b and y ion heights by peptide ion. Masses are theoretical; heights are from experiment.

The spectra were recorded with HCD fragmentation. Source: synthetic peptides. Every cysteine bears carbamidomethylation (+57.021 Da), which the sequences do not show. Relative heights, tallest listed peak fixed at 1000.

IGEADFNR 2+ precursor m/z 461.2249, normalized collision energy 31
m/z 171.113 I 190 = b2;
m/z 175.119 I 70 = y1;
m/z 289.162 I 50 = y2;
m/z 300.155 I 50 = b3;
m/z 436.230 I 260 = y3;
m/z 551.257 I 160 = y4;
m/z 622.294 I 340 = y5;
m/z 751.337 I 230 = y6;
m/z 808.358 I 1000 = y7

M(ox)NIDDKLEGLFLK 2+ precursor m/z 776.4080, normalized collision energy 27
m/z 147.113 I 570 = y1;
m/z 260.197 I 720 = y2;
m/z 262.086 I 990 = b2;
m/z 375.170 I 880 = b3;
m/z 407.265 I 630 = y3;
m/z 474.300 I 20 = y8 2+;
m/z 490.197 I 290 = b4;
m/z 516.737 I 60 = b9 2+;
m/z 520.349 I 70 = y4;
m/z 531.813 I 50 = y9 2+;
m/z 573.279 I 300 = b10 2+;
m/z 577.371 I 570 = y5;
m/z 589.327 I 60 = y10 2+;
m/z 605.224 I 350 = b5;
m/z 645.869 I 300 = y11 2+;
m/z 646.813 I 270 = b11 2+;
m/z 702.890 I 180 = y12 2+;
m/z 706.413 I 460 = y6;
m/z 733.319 I 100 = b6;
m/z 819.497 I 450 = y7;
m/z 846.403 I 180 = b7;
m/z 947.592 I 460 = y8;
m/z 975.445 I 260 = b8;
m/z 1032.467 I 80 = b9;
m/z 1062.619 I 390 = y9;
m/z 1145.551 I 290 = b10;
m/z 1177.646 I 1000 = y10;
m/z 1290.730 I 340 = y11;
m/z 1292.619 I 280 = b11;
m/z 1404.773 I 60 = y12;
m/z 1405.703 I 190 = b12

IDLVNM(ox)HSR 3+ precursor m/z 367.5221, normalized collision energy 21
m/z 175.119 I 30 = y1;
m/z 229.118 I 300 = b2;
m/z 262.151 I 60 = y2;
m/z 330.648 I 150 = y5 2+;
m/z 342.202 I 10 = b3;
m/z 380.182 I 290 = y6 2+;
m/z 399.210 I 60 = y3;
m/z 436.724 I 510 = y7 2+;
m/z 494.237 I 1000 = y8 2+;
m/z 546.245 I 40 = y4;
m/z 660.288 I 270 = y5;
m/z 759.357 I 90 = y6

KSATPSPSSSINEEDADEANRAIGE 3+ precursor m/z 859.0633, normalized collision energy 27
m/z 148.060 I 275 = y1;
m/z 205.082 I 1000 = y2;
m/z 287.171 I 38 = b3;
m/z 318.166 I 200 = y3;
m/z 388.219 I 363 = b4;
m/z 545.304 I 125 = y5;
m/z 572.304 I 312 = b6;
m/z 579.293 I 75 = b12 2+;
m/z 643.815 I 188 = b13 2+;
m/z 659.347 I 250 = y6;
m/z 708.336 I 88 = b14 2+;
m/z 730.384 I 350 = y7;
m/z 756.389 I 88 = b8;
m/z 765.850 I 62 = b15 2+;
m/z 930.453 I 225 = b10;
m/z 974.454 I 363 = y9;
m/z 1043.537 I 325 = b11;
m/z 1045.491 I 225 = y10;
m/z 1093.993 I 75 = b21 2+;
m/z 1094.485 I 288 = y21 2+;
m/z 1129.512 I 350 = b22 2+;
m/z 1157.580 I 137 = b12;
m/z 1160.518 I 213 = y11;
m/z 1289.560 I 62 = y12

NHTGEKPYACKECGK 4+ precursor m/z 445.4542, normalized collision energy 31
m/z 147.113 I 250 = y1;
m/z 204.134 I 330 = y2;
m/z 252.109 I 490 = b2;
m/z 353.157 I 140 = b3;
m/z 364.165 I 730 = y3;
m/z 371.500 I 620 = y9 3+;
m/z 391.170 I 90 = y6 2+;
m/z 410.178 I 80 = b4;
m/z 414.199 I 70 = y10 3+;
m/z 426.689 I 270 = y7 2+;
m/z 464.220 I 160 = b8 2+;
m/z 476.220 I 70 = y12 3+;
m/z 493.208 I 380 = y4;
m/z 499.738 I 200 = b9 2+;
m/z 508.220 I 480 = y8 2+;
m/z 509.903 I 250 = y13 3+;
m/z 539.221 I 270 = b5;
m/z 555.589 I 160 = y14 3+;
m/z 556.747 I 1000 = y9 2+;
m/z 579.753 I 70 = b10 2+;
m/z 620.794 I 100 = y10 2+;
m/z 621.302 I 200 = y5;
m/z 667.316 I 90 = b6;
m/z 685.316 I 50 = y11 2+;
m/z 713.826 I 50 = y12 2+;
m/z 764.369 I 30 = b7;
m/z 781.333 I 180 = y6;
m/z 852.370 I 210 = y7;
m/z 1015.434 I 110 = y8

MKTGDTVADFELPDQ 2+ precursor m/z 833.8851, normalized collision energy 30
m/z 147.076 I 320 = y1;
m/z 260.143 I 20 = b2;
m/z 262.103 I 200 = y2;
m/z 359.156 I 1000 = y3;
m/z 472.240 I 100 = y4;
m/z 533.239 I 20 = b5;
m/z 634.286 I 10 = b6;
m/z 733.355 I 40 = b7;
m/z 804.392 I 30 = b8;
m/z 919.419 I 50 = b9;
m/z 1066.487 I 20 = b10;
m/z 1195.530 I 90 = b11;
m/z 1308.614 I 160 = b12

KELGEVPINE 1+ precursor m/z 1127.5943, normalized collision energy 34
m/z 258.145 I 150 = b2;
m/z 262.103 I 240 = y2;
m/z 371.229 I 200 = b3;
m/z 375.187 I 20 = y3;
m/z 428.250 I 30 = b4;
m/z 472.240 I 550 = y4;
m/z 557.293 I 330 = b5;
m/z 571.309 I 120 = y5;
m/z 656.361 I 1000 = b6;
m/z 753.414 I 50 = b7;
m/z 866.498 I 80 = b8;
m/z 870.457 I 10 = y8;
m/z 980.541 I 30 = b9

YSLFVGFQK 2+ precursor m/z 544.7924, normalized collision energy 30
m/z 147.113 I 70 = y1;
m/z 240.134 I 30 = y4 2+;
m/z 251.103 I 480 = b2;
m/z 275.171 I 150 = y2;
m/z 363.203 I 20 = y6 2+;
m/z 364.187 I 90 = b3;
m/z 419.745 I 30 = y7 2+;
m/z 422.240 I 110 = y3;
m/z 479.261 I 650 = y4;
m/z 511.255 I 40 = b4;
m/z 578.330 I 750 = y5;
m/z 725.398 I 1000 = y6;
m/z 838.482 I 770 = y7;
m/z 925.514 I 600 = y8

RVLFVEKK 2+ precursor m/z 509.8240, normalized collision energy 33
m/z 147.113 I 520 = y1;
m/z 256.177 I 20 = b2;
m/z 275.208 I 370 = y2;
m/z 369.261 I 80 = b3;
m/z 404.250 I 40 = y3;
m/z 436.771 I 10 = b7 2+;
m/z 503.319 I 20 = y4;
m/z 516.329 I 310 = b4;
m/z 615.398 I 390 = b5;
m/z 650.387 I 20 = y5;
m/z 744.440 I 1000 = b6;
m/z 763.471 I 30 = y6;
m/z 862.540 I 10 = y7;
m/z 872.535 I 540 = b7

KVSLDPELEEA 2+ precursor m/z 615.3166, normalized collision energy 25
m/z 219.098 I 300 = y2;
m/z 228.171 I 40 = b2;
m/z 315.203 I 30 = b3;
m/z 348.140 I 120 = y3;
m/z 385.208 I 50 = b7 2+;
m/z 428.287 I 150 = b4;
m/z 441.750 I 130 = b8 2+;
m/z 461.224 I 50 = y4;
m/z 506.271 I 270 = b9 2+;
m/z 543.314 I 470 = b5;
m/z 570.793 I 320 = b10 2+;
m/z 640.366 I 10 = b6;
m/z 687.320 I 200 = y6;
m/z 769.409 I 480 = b7;
m/z 802.346 I 50 = y7;
m/z 882.493 I 640 = b8;
m/z 1011.536 I 1000 = b9;
m/z 1140.578 I 70 = b10